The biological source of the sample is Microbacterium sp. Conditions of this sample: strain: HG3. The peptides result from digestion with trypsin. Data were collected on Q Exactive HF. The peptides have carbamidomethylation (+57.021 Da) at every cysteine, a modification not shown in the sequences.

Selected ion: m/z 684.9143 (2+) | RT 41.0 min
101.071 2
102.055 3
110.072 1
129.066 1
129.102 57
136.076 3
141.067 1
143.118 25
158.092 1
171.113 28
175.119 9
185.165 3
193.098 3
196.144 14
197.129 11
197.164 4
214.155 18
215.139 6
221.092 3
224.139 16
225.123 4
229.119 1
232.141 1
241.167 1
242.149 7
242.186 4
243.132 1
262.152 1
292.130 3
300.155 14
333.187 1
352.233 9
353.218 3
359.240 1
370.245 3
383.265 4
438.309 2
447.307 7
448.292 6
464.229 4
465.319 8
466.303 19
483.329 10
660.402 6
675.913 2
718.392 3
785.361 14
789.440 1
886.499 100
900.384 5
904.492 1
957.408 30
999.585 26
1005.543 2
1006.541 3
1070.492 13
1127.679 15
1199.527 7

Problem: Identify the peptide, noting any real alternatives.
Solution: QLKLPETTVIAR
Assignment confidence: 99%

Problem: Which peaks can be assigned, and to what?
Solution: a1 = 101.071, imm. E = 102.055, y1-NH3 = 158.092, y1 = 175.119, a2 = 214.155, b2-H2O = 224.139, b2-NH3 = 225.123, b2 = 242.149, int. LK = 242.186, b3-H2O = 352.233, b3-NH3 = 353.218, y3 = 359.240, b3 = 370.245, b4-H2O = 465.319, b4-NH3 = 466.303, b4 = 483.329, y6 = 660.402, precursor-H2O++ = 675.913, y7 = 789.440, y8 = 886.499, y9 = 999.585, y10 = 1127.679
Looks chimeric with: AVEIGDTGYMASR [z=2] - b2 = 171.113, y2 = 262.152, b3 = 300.155, y3 = 333.187, y4 = 464.229, y7 = 785.361, y8 = 900.384, y9 = 957.408, y10 = 1070.492